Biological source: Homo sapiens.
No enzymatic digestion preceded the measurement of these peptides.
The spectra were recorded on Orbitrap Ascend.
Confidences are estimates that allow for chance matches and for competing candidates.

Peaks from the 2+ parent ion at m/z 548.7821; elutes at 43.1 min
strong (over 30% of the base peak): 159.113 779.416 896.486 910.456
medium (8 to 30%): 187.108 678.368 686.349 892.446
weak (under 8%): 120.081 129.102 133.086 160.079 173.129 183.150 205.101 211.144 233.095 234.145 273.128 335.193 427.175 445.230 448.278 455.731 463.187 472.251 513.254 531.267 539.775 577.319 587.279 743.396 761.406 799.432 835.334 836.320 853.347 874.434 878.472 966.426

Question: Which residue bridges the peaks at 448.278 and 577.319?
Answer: Spacing 129.041 -> glutamate (E), residue mass 129.043.

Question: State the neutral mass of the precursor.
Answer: From (m/z − 1.00728) × 2 we get 1095.550 Da.

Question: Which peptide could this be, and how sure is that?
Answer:
1. SVMTTEITSK: very strong, 99%

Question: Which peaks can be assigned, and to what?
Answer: 129.102 = y1-H2O; 159.113 = a2; 187.108 = b2; 205.101 = MT-CO internal; 233.095 = MT internal; 234.145 = y2; 335.193 = y3; 445.230 = TTEI internal; 448.278 = y4; 455.731 = y8^2; 463.187 = MTTE internal; 539.775 = precursor-H2O^2; 577.319 = y5; 678.368 = y6; 761.406 = y7-H2O; 779.416 = y7; 892.446 = y8-H2O; 910.456 = y8
Another precursor seems to contribute: SLPLVDTHSK (2+, m/z 548.80): 472.251 = y4; 587.279 = y5; 686.349 = y6; 799.432 = y7; 896.486 = y8